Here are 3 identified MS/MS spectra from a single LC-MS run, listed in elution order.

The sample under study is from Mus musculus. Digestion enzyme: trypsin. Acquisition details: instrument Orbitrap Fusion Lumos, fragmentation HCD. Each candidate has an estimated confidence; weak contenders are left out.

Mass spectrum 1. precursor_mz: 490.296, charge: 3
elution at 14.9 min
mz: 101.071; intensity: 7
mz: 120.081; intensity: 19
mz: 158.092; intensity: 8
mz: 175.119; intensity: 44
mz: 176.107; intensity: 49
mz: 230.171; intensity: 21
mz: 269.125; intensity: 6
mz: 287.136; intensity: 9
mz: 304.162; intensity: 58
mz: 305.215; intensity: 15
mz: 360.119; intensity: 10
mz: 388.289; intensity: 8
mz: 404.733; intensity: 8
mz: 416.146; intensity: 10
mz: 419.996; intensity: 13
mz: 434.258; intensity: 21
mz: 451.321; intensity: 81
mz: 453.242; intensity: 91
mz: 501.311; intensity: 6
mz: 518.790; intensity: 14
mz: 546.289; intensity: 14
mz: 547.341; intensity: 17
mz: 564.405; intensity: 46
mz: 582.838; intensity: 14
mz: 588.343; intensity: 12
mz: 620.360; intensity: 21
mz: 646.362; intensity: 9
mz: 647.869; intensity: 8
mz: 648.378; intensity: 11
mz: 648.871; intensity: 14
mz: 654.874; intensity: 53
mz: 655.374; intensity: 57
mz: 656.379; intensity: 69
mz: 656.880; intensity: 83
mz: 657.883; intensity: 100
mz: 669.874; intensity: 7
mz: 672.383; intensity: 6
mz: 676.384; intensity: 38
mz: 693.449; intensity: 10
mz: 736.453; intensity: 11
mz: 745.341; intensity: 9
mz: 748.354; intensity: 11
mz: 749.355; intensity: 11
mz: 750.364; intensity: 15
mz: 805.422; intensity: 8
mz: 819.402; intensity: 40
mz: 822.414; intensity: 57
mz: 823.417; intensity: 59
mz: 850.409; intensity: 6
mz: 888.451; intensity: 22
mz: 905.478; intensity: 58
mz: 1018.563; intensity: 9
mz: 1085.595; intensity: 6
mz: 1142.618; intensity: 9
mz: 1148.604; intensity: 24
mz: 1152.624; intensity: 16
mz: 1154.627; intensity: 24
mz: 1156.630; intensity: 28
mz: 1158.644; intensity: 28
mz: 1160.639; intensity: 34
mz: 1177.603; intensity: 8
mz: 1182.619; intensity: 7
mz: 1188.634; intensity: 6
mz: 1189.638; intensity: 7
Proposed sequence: (tmtpro)-RGSQGDIK(tmtpro) (prob. 90%)
Peak labels:
mz: 101.071; intensity: 7; id: immonium Q
mz: 120.081; intensity: 19; id: unassigned
mz: 158.092; intensity: 8; id: unassigned
mz: 175.119; intensity: 44; id: unassigned
mz: 176.107; intensity: 49; id: unassigned
mz: 230.171; intensity: 21; id: unassigned
mz: 269.125; intensity: 6; id: unassigned
mz: 287.136; intensity: 9; id: unassigned
mz: 304.162; intensity: 58; id: unassigned
mz: 305.215; intensity: 15; id: whole tag
mz: 360.119; intensity: 10; id: unassigned
mz: 388.289; intensity: 8; id: unassigned
mz: 404.733; intensity: 8; id: unassigned
mz: 416.146; intensity: 10; id: unassigned
mz: 419.996; intensity: 13; id: unassigned
mz: 434.258; intensity: 21; id: unassigned
mz: 451.321; intensity: 81; id: y1
mz: 453.242; intensity: 91; id: b6++
mz: 501.311; intensity: 6; id: b2-NH3
mz: 518.790; intensity: 14; id: unassigned
mz: 546.289; intensity: 14; id: unassigned
mz: 547.341; intensity: 17; id: unassigned
mz: 564.405; intensity: 46; id: y2
mz: 582.838; intensity: 14; id: unassigned
mz: 588.343; intensity: 12; id: b3-NH3
mz: 620.360; intensity: 21; id: unassigned
mz: 646.362; intensity: 9; id: unassigned
mz: 647.869; intensity: 8; id: unassigned
mz: 648.378; intensity: 11; id: unassigned
mz: 648.871; intensity: 14; id: unassigned
mz: 654.874; intensity: 53; id: unassigned
mz: 655.374; intensity: 57; id: unassigned
mz: 656.379; intensity: 69; id: unassigned
mz: 656.880; intensity: 83; id: unassigned
mz: 657.883; intensity: 100; id: unassigned
mz: 669.874; intensity: 7; id: unassigned
mz: 672.383; intensity: 6; id: unassigned
mz: 676.384; intensity: 38; id: unassigned
mz: 693.449; intensity: 10; id: unassigned
mz: 736.453; intensity: 11; id: y4
mz: 745.341; intensity: 9; id: unassigned
mz: 748.354; intensity: 11; id: unassigned
mz: 749.355; intensity: 11; id: unassigned
mz: 750.364; intensity: 15; id: unassigned
mz: 805.422; intensity: 8; id: unassigned
mz: 819.402; intensity: 40; id: unassigned
mz: 822.414; intensity: 57; id: unassigned
mz: 823.417; intensity: 59; id: unassigned
mz: 850.409; intensity: 6; id: unassigned
mz: 888.451; intensity: 22; id: b6-NH3
mz: 905.478; intensity: 58; id: b6
mz: 1018.563; intensity: 9; id: b7
mz: 1085.595; intensity: 6; id: unassigned
mz: 1142.618; intensity: 9; id: unassigned
mz: 1148.604; intensity: 24; id: unassigned
mz: 1152.624; intensity: 16; id: unassigned
mz: 1154.627; intensity: 24; id: unassigned
mz: 1156.630; intensity: 28; id: unassigned
mz: 1158.644; intensity: 28; id: unassigned
mz: 1160.639; intensity: 34; id: unassigned
mz: 1177.603; intensity: 8; id: unassigned
mz: 1182.619; intensity: 7; id: unassigned
mz: 1188.634; intensity: 6; id: unassigned
mz: 1189.638; intensity: 7; id: unassigned

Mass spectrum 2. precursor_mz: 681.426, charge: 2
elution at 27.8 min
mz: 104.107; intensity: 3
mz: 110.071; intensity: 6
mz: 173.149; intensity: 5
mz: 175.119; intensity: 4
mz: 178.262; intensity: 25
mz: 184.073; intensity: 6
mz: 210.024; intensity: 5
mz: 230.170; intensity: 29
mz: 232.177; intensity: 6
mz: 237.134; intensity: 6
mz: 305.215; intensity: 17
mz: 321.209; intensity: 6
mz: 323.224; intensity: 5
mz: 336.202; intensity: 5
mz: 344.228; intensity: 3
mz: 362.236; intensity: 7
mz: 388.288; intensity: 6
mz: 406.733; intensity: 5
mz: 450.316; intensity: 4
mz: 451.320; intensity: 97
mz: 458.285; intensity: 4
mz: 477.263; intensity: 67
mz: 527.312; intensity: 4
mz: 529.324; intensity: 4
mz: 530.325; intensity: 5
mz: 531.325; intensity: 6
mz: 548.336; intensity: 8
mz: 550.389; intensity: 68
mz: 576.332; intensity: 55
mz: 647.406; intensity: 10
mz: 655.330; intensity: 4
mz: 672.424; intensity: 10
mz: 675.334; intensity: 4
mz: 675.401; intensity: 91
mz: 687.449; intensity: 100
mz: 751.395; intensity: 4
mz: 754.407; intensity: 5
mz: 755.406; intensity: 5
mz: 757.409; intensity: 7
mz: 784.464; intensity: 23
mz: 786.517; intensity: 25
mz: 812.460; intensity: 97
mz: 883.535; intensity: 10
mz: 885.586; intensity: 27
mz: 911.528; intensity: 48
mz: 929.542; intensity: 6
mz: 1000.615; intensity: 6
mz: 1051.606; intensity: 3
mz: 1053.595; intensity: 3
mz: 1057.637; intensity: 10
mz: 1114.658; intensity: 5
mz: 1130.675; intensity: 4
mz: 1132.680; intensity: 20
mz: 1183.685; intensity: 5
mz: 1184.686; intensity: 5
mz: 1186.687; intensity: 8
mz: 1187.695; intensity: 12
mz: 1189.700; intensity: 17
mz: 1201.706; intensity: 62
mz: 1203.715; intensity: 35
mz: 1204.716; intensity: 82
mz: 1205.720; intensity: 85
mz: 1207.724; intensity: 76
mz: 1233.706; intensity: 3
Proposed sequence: (tmtpro)-GDVVHVK(tmtpro) (prob. 99%)
Peak labels:
mz: 104.107; intensity: 3; id: unassigned
mz: 110.071; intensity: 6; id: immonium H
mz: 173.149; intensity: 5; id: unassigned
mz: 175.119; intensity: 4; id: unassigned
mz: 178.262; intensity: 25; id: unassigned
mz: 184.073; intensity: 6; id: unassigned
mz: 210.024; intensity: 5; id: unassigned
mz: 230.170; intensity: 29; id: unassigned
mz: 232.177; intensity: 6; id: unassigned
mz: 237.134; intensity: 6; id: internal-VH
mz: 305.215; intensity: 17; id: whole tag
mz: 321.209; intensity: 6; id: unassigned
mz: 323.224; intensity: 5; id: unassigned
mz: 336.202; intensity: 5; id: internal-VVH
mz: 344.228; intensity: 3; id: unassigned
mz: 362.236; intensity: 7; id: b1
mz: 388.288; intensity: 6; id: unassigned
mz: 406.733; intensity: 5; id: b5++
mz: 450.316; intensity: 4; id: unassigned
mz: 451.320; intensity: 97; id: y1
mz: 458.285; intensity: 4; id: unassigned
mz: 477.263; intensity: 67; id: b2
mz: 527.312; intensity: 4; id: unassigned
mz: 529.324; intensity: 4; id: unassigned
mz: 530.325; intensity: 5; id: unassigned
mz: 531.325; intensity: 6; id: unassigned
mz: 548.336; intensity: 8; id: a3
mz: 550.389; intensity: 68; id: y2
mz: 576.332; intensity: 55; id: b3
mz: 647.406; intensity: 10; id: a4
mz: 655.330; intensity: 4; id: unassigned
mz: 672.424; intensity: 10; id: prec-H2O++
mz: 675.334; intensity: 4; id: unassigned
mz: 675.401; intensity: 91; id: b4
mz: 687.449; intensity: 100; id: y3
mz: 751.395; intensity: 4; id: unassigned
mz: 754.407; intensity: 5; id: unassigned
mz: 755.406; intensity: 5; id: unassigned
mz: 757.409; intensity: 7; id: unassigned
mz: 784.464; intensity: 23; id: a5
mz: 786.517; intensity: 25; id: y4
mz: 812.460; intensity: 97; id: b5
mz: 883.535; intensity: 10; id: a6
mz: 885.586; intensity: 27; id: y5
mz: 911.528; intensity: 48; id: b6
mz: 929.542; intensity: 6; id: unassigned
mz: 1000.615; intensity: 6; id: y6
mz: 1051.606; intensity: 3; id: unassigned
mz: 1053.595; intensity: 3; id: unassigned
mz: 1057.637; intensity: 10; id: unassigned
mz: 1114.658; intensity: 5; id: unassigned
mz: 1130.675; intensity: 4; id: unassigned
mz: 1132.680; intensity: 20; id: unassigned
mz: 1183.685; intensity: 5; id: unassigned
mz: 1184.686; intensity: 5; id: unassigned
mz: 1186.687; intensity: 8; id: unassigned
mz: 1187.695; intensity: 12; id: unassigned
mz: 1189.700; intensity: 17; id: unassigned
mz: 1201.706; intensity: 62; id: unassigned
mz: 1203.715; intensity: 35; id: unassigned
mz: 1204.716; intensity: 82; id: unassigned
mz: 1205.720; intensity: 85; id: unassigned
mz: 1207.724; intensity: 76; id: unassigned
mz: 1233.706; intensity: 3; id: unassigned

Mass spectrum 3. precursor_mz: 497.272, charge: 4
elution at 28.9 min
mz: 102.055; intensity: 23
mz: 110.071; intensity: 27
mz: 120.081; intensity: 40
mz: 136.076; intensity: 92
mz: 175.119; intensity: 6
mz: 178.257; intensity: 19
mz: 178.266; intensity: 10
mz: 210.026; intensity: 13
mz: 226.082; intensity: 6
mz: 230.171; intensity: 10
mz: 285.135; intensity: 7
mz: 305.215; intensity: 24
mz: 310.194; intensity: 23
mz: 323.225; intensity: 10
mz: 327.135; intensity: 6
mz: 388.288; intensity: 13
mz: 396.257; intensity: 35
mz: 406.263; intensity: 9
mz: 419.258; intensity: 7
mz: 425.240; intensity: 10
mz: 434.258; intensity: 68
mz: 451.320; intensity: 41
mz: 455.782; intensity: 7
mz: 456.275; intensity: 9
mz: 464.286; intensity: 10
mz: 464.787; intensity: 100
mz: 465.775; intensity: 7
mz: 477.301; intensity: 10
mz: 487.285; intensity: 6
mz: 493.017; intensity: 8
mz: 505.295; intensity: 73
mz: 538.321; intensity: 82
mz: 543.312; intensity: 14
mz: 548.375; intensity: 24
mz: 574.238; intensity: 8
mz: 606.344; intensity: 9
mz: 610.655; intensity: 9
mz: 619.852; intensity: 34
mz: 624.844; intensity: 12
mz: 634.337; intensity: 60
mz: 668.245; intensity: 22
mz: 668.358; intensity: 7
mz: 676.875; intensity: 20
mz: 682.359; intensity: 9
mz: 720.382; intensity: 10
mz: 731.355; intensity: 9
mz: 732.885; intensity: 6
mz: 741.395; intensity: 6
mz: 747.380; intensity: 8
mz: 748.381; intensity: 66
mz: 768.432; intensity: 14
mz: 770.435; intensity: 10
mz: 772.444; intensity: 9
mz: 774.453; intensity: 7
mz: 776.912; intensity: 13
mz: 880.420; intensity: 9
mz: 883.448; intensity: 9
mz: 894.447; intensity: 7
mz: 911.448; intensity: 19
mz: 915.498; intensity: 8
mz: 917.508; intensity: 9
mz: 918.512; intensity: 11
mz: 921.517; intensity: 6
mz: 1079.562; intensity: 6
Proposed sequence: (tmtpro)-EAENYFHSRPK(tmtpro) (prob. 99%)
Peak labels:
mz: 102.055; intensity: 23; id: immonium E
mz: 110.071; intensity: 27; id: immonium H
mz: 120.081; intensity: 40; id: immonium F
mz: 136.076; intensity: 92; id: immonium Y
mz: 175.119; intensity: 6; id: unassigned
mz: 178.257; intensity: 19; id: unassigned
mz: 178.266; intensity: 10; id: unassigned
mz: 210.026; intensity: 13; id: unassigned
mz: 226.082; intensity: 6; id: unassigned
mz: 230.171; intensity: 10; id: unassigned
mz: 285.135; intensity: 7; id: internal-FH
mz: 305.215; intensity: 24; id: whole tag
mz: 310.194; intensity: 23; id: y5+++
mz: 323.225; intensity: 10; id: unassigned
mz: 327.135; intensity: 6; id: unassigned
mz: 388.288; intensity: 13; id: unassigned
mz: 396.257; intensity: 35; id: y4++
mz: 406.263; intensity: 9; id: a1
mz: 419.258; intensity: 7; id: unassigned
mz: 425.240; intensity: 10; id: unassigned
mz: 434.258; intensity: 68; id: b1
mz: 451.320; intensity: 41; id: y1
mz: 455.782; intensity: 7; id: y5-H2O++
mz: 456.275; intensity: 9; id: y5-NH3++
mz: 464.286; intensity: 10; id: unassigned
mz: 464.787; intensity: 100; id: y5++
mz: 465.775; intensity: 7; id: unassigned
mz: 477.301; intensity: 10; id: a2
mz: 487.285; intensity: 6; id: b2-H2O
mz: 493.017; intensity: 8; id: prec-NH3++++
mz: 505.295; intensity: 73; id: b2
mz: 538.321; intensity: 82; id: y6++
mz: 543.312; intensity: 14; id: unassigned
mz: 548.375; intensity: 24; id: y2
mz: 574.238; intensity: 8; id: unassigned
mz: 606.344; intensity: 9; id: a3
mz: 610.655; intensity: 9; id: unassigned
mz: 619.852; intensity: 34; id: y7++
mz: 624.844; intensity: 12; id: unassigned
mz: 634.337; intensity: 60; id: b3
mz: 668.245; intensity: 22; id: unassigned
mz: 668.358; intensity: 7; id: y8-NH3++
mz: 676.875; intensity: 20; id: y8++
mz: 682.359; intensity: 9; id: unassigned
mz: 720.382; intensity: 10; id: a4
mz: 731.355; intensity: 9; id: b4-NH3
mz: 732.885; intensity: 6; id: y9-NH3++
mz: 741.395; intensity: 6; id: y9++
mz: 747.380; intensity: 8; id: unassigned
mz: 748.381; intensity: 66; id: b4
mz: 768.432; intensity: 14; id: unassigned
mz: 770.435; intensity: 10; id: unassigned
mz: 772.444; intensity: 9; id: unassigned
mz: 774.453; intensity: 7; id: unassigned
mz: 776.912; intensity: 13; id: y10++
mz: 880.420; intensity: 9; id: unassigned
mz: 883.448; intensity: 9; id: a5
mz: 894.447; intensity: 7; id: unassigned
mz: 911.448; intensity: 19; id: b5
mz: 915.498; intensity: 8; id: unassigned
mz: 917.508; intensity: 9; id: unassigned
mz: 918.512; intensity: 11; id: unassigned
mz: 921.517; intensity: 6; id: unassigned
mz: 1079.562; intensity: 6; id: unassigned